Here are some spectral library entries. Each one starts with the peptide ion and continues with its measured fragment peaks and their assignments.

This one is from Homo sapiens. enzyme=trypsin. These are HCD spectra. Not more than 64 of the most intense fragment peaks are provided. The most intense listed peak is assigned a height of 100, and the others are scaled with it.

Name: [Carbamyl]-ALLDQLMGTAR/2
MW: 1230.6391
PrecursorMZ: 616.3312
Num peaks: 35
187.108 5
187.128 4
199.181 11 int LL-CO
200.138 7 a2
201.122 9
227.176 8 int LL
228.134 58 b2
246.158 4 y2
249.160 34
251.103 7
255.099 5
256.058 5
277.156 6
298.139 6
341.219 10 b3
342.201 6 int LLD
357.178 6 int LDQ
404.226 46 y4
447.194 6
532.291 41
535.266 66 y5
542.727 6
572.288 8
648.353 28 y6
697.392 6 b6
743.507 7
776.410 32 y7
805.421 20
873.428 8 y8-H2O
891.433 100 y8
955.651 8
1004.519 29 y9
1005.535 10
1082.167 8
1182.383 7
Posterior probability: 99%

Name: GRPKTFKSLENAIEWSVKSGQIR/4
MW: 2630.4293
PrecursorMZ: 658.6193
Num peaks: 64
129.103 80
130.066 27
159.093 35 W immonium
173.129 15
175.120 17 y1
197.104 21 b2-NH3
197.130 13
199.182 20
214.131 19 b2
215.140 18 int LE-CO
227.177 25
243.135 13 int LE
284.011 16
313.027 19
315.042 43
340.261 12
344.711 18 y6²⁺
408.250 61 b7²⁺
433.756 13
446.239 12
451.767 17 b8²⁺
471.991 18
473.286 21 y4
496.300 19
496.994 20
508.309 18 b9²⁺
517.276 23
530.801 34 y9²⁺
539.009 17
560.318 100 y5
572.832 24 b10²⁺
595.325 13 y10²⁺
630.358 28
648.345 12
651.867 23 y11²⁺
654.118 18 parent-H2O⁴⁺
654.367 47 parent-NH3⁴⁺
654.616 58 parent-NH3⁴⁺ iso1
665.371 38 b12²⁺
687.392 42 b6
688.411 92 y6
721.912 18 b13²⁺
722.415 22 b13²⁺ iso1
743.446 30
744.410 33 y13²⁺
786.436 41 b14²⁺
787.466 37
788.487 12
807.117 11
808.928 29 y14²⁺
809.429 34 y14²⁺ iso1
815.494 16 b7
865.470 18 y15²⁺
874.516 45 y8
908.988 31 y16²⁺
909.488 44 y16²⁺ iso1
913.986 12 b16-H2O²⁺
914.484 17 b16-NH3²⁺
922.995 12 b16²⁺
923.491 16 b16²⁺ iso1
969.615 47
1060.597 24 y9
1075.547 12
1189.640 25 y10
Posterior probability: 99%

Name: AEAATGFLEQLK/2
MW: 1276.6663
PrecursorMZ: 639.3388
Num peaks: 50
101.071 5 Q immonium
102.055 16 E immonium
113.707 5
120.081 11 F immonium
120.237 4
127.613 5
129.102 8 y1-H2O
130.087 8 y1-NH3
143.081 7 int AA
147.113 20 y1
155.082 9
167.020 6
173.092 57 a2
180.101 32
187.144 22
201.087 100 b2
215.139 21
223.790 5
226.118 6
249.123 23
260.197 8 y2
261.127 65
272.124 53 b3
300.118 5
310.214 7
313.122 67
328.224 22
362.209 7
388.255 7 y3
418.750 5
426.205 62 b5-H2O
459.261 5 y8-H2O²⁺
475.259 7
482.488 6
517.302 14 y4
518.298 5
530.296 9 y10-H2O²⁺
576.334 9
594.325 5
630.378 11 y5
669.883 5
706.401 5
739.968 5
777.453 17 y6
802.667 5
834.473 34 y7
935.522 49 y8
1006.549 24 y9
1077.583 18 y10
1078.581 23 y10 iso1
Posterior probability: 99%